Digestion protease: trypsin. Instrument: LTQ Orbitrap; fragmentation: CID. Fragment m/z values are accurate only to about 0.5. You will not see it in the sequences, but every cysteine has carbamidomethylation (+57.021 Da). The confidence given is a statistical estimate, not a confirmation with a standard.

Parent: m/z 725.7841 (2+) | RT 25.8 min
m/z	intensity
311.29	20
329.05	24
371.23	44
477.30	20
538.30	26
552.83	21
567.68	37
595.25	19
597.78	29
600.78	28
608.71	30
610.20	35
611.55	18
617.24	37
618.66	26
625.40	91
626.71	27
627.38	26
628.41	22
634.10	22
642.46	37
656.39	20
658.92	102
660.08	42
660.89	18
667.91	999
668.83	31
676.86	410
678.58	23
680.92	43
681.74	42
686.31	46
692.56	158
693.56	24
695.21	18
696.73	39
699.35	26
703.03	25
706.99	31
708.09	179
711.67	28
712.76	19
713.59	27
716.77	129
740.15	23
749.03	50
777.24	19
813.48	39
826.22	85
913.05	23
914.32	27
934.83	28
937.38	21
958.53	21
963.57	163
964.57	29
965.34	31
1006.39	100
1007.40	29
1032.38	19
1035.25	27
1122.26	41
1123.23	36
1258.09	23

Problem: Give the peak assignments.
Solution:
mz,ion
371.23,y(3) +PVR
538.30,y(4) +S[Phospho]
625.40,y(5) +S
740.15,y(6) +D
1035.25,y(8) +S[Phospho]Q
1122.26,y(9) +S
329.05,b(3) +LSQ
826.22,b(7)
642.46,y(6)-H3PO4
937.38,y(8)-H3PO4
676.86,prec-H3PO4 2+
716.77,prec-H2O 2+
1123.23,y(9) 13C

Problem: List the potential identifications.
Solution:
* LSQSS[Phospho]QDSS[Phospho]PVR: fairly high
* LSQS[Phospho]SQDSS[Phospho]PVR: very low
The fragments leave the site open.

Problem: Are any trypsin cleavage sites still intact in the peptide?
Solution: No.

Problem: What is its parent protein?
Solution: Histone acetyltransferase KAT7 (Kat7, Q5SVQ0), residues 51 to 62.